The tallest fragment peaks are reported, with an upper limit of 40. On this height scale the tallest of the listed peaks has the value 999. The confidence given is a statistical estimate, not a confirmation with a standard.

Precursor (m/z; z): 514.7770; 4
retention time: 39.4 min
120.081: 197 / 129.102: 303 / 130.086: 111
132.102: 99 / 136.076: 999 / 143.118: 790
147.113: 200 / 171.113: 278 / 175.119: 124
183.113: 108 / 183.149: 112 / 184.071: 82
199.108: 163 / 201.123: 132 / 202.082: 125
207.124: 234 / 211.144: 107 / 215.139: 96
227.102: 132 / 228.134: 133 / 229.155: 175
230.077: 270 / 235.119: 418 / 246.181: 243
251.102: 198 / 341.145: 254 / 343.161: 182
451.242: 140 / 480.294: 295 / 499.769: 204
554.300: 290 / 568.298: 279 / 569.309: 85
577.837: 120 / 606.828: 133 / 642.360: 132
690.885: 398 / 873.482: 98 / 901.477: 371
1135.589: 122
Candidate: GLINDYPEYERLLPHVK
Confidence: 90%
Other possibilities: none found
Explained intensity: 66%
Bonds covered: 7 of 16
Observed mass: 2055.079 Da
Peak labels: 136.076 is imm Y | 143.118 is a2 | 235.119 is PH internal | 690.885 is y11++ | 129.102 is y1-H2O | 480.294 is y4 | 171.113 is b2 | 230.077 is ND internal | 246.181 is y2 | 207.124 is PH-CO internal | 147.113 is y1 | 343.161 is IND internal | 229.155 is y2-NH3 | 199.108 is PE-CO internal | 228.134 is IN internal | 227.102 is PE internal | 642.360 is y10++ | 202.082 is ND-CO internal | 577.837 is y9++ | 183.149 is LP-CO internal | 130.086 is y1-NH3 | 211.144 is LP internal

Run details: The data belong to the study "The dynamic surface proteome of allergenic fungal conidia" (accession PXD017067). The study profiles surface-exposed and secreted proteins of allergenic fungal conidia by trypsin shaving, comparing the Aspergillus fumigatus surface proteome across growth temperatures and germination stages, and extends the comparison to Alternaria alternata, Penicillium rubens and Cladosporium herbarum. The sample: organism: Alternaria alternata; material: resting conidia. The enzyme used for digestion was trypsin. MS/MS acquired on Q Exactive.